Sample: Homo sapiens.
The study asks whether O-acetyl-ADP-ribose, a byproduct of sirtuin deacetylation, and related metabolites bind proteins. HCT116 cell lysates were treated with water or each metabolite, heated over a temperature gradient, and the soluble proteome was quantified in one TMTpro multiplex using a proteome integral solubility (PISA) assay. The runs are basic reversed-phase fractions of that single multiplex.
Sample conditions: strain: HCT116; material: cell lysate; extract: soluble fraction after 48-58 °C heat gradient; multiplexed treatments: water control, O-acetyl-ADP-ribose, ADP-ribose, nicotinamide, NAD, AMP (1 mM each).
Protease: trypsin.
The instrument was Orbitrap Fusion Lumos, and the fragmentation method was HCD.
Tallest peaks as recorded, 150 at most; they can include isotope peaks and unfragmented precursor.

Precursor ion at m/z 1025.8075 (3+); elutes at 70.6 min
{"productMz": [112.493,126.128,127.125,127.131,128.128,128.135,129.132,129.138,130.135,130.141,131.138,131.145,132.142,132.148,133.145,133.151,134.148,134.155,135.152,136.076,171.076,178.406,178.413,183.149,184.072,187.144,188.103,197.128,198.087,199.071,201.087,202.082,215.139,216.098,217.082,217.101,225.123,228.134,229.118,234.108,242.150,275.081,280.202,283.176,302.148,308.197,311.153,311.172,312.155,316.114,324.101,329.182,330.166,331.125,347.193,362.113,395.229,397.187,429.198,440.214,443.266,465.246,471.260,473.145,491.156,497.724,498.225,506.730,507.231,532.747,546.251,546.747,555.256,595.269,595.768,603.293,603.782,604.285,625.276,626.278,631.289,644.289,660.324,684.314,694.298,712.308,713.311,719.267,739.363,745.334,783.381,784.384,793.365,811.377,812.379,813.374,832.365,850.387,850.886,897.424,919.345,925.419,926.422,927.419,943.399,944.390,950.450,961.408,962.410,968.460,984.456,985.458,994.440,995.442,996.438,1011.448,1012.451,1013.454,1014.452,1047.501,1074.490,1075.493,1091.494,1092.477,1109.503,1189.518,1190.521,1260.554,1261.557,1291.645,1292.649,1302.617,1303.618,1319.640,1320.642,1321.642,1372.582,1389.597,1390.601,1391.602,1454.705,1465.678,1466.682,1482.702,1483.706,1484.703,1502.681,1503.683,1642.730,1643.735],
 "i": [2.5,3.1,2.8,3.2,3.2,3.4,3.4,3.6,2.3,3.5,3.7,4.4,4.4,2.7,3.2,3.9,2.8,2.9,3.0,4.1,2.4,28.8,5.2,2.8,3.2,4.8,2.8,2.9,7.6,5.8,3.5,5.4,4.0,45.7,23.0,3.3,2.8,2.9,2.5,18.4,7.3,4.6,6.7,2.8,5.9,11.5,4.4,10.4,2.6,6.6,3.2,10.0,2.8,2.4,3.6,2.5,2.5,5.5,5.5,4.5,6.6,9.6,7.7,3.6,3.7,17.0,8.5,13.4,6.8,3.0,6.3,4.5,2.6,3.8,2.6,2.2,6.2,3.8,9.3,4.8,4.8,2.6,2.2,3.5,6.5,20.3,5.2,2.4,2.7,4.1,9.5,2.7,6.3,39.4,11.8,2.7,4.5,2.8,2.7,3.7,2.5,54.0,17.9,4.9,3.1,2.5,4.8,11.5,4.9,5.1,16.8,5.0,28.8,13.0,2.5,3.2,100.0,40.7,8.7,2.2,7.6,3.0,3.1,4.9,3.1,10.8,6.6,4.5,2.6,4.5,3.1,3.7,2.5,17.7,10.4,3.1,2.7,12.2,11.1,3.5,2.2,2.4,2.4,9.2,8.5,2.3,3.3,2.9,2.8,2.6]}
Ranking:
* (tmtpro)-C(cam)C(cam)SVNSPPLYC(cam)NSEIDAEINTLQS | 0.65
* (tmtpro)-C(cam)C(cam)SVNSPPLYC(cam)SNEIDAEINTLQS | 0.35
Measured neutral mass: 3074.401 Da
Peak labels (best match):
m/z 234.108: y2
m/z 347.193: y3
m/z 465.246: b1
m/z 625.276: b2
m/z 712.308: b3
m/z 811.377: b4
m/z 925.419: b5
m/z 1012.451: b6
m/z 1109.503: b7
m/z 1319.640: b9
m/z 1482.702: b10
m/z 1642.730: b11
m/z 216.098: y2-18
m/z 217.082: y2-17
m/z 329.182: y3-18
m/z 330.166: y3-17
m/z 694.298: b3-18
m/z 793.365: b4-18
m/z 994.440: b6-18
m/z 1091.494: b7-18
m/z 1092.477: b7-17
m/z 1302.617: b9-17
m/z 1465.678: b10-17
m/z 684.314: a3
m/z 783.381: a4
m/z 897.424: a5
m/z 984.456: a6
m/z 1291.645: a9
m/z 1454.705: a10
m/z 184.072: int. NS-18
m/z 187.144: int. TL-28
m/z 197.128: int. TL-18
m/z 201.087: int. AE
m/z 202.082: int. NS
m/z 215.139: int. TL
m/z 228.134: int. IN
m/z 229.118: int. ID
m/z 242.150: int. LQ
m/z 275.081: int. C(cam)N
m/z 308.197: int. PPL
m/z 316.114: int. DAE
m/z 324.101: int. YC(cam)
m/z 331.125: int. NSE
m/z 362.113: int. C(cam)NS
m/z 395.229: int. SPPL
m/z 429.198: int. EIDA
m/z 471.260: int. PPLY
m/z 491.156: int. C(cam)NSE
m/z 631.289: int. PPLYC(cam)
m/z 745.334: int. PPLYC(cam)N
m/z 136.076: imm(Y)
m/z 126.128: reporter
m/z 127.125: reporter
m/z 127.131: reporter
m/z 128.128: reporter
m/z 128.135: reporter
m/z 129.132: reporter
m/z 129.138: reporter
m/z 130.135: reporter
m/z 130.141: reporter
m/z 131.138: reporter
m/z 131.145: reporter
m/z 132.142: reporter
m/z 132.148: reporter
m/z 133.145: reporter
m/z 133.151: reporter
m/z 134.148: reporter
m/z 134.155: reporter
m/z 135.152: reporter
m/z 217.101: y2-18+i
m/z 626.278: b2+i
m/z 713.311: b3+i
m/z 784.384: a4+i
m/z 812.379: b4+i
m/z 926.422: b5+i
m/z 927.419: b5+2i
m/z 985.458: a6+i
m/z 995.442: b6-18+i
m/z 996.438: b6-18+2i
m/z 1013.454: b6+i
m/z 1014.452: b6+2i
m/z 1292.649: a9+i
m/z 1303.618: b9-17+i
m/z 1320.642: b9+i
m/z 1321.642: b9+2i
m/z 1466.682: b10-17+i
m/z 1483.706: b10+i
m/z 1484.703: b10+2i
m/z 1643.735: b11+i